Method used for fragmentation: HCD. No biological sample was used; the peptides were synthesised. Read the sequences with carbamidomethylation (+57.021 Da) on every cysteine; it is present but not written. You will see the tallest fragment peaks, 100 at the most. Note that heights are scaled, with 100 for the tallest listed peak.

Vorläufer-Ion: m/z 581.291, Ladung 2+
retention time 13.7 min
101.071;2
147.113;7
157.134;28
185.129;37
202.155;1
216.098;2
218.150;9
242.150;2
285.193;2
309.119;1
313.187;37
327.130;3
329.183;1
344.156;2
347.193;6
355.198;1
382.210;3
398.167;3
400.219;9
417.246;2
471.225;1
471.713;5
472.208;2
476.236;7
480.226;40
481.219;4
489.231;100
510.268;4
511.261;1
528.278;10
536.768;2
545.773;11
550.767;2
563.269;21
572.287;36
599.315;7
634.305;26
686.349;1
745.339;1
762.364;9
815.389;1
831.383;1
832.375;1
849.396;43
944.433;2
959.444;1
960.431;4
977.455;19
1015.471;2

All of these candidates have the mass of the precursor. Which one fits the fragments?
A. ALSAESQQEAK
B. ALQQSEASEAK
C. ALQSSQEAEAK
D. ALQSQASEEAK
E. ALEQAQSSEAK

Best fit: D

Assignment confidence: 99%
Marked peaks:
  101.071 imm Q
  147.113 y1
  157.134 a2
  185.129 b2
  216.098 int(QS)
  218.150 y2
  242.150 int(LQ)
  285.193 a3
  313.187 b3
  329.183 y3-H2O
  344.156 int(QSQ)
  347.193 y3
  382.210 b4-H2O
  400.219 b4
  476.236 y4
  480.226 y9-H2O 2+
  489.231 y9 2+
  510.268 b5-H2O
  528.278 b5
  536.768 y10-H2O 2+
  545.773 y10 2+
  563.269 y5
  572.287 precursor-H2O 2+
  599.315 b6
  634.305 y6
  686.349 b7
  745.339 y7-NH3
  762.364 y7
  815.389 b8
  831.383 y8-H2O
  832.375 y8-NH3
  849.396 y8
  944.433 b9
  959.444 y9-H2O
  960.431 y9-NH3
  977.455 y9
  1015.471 b10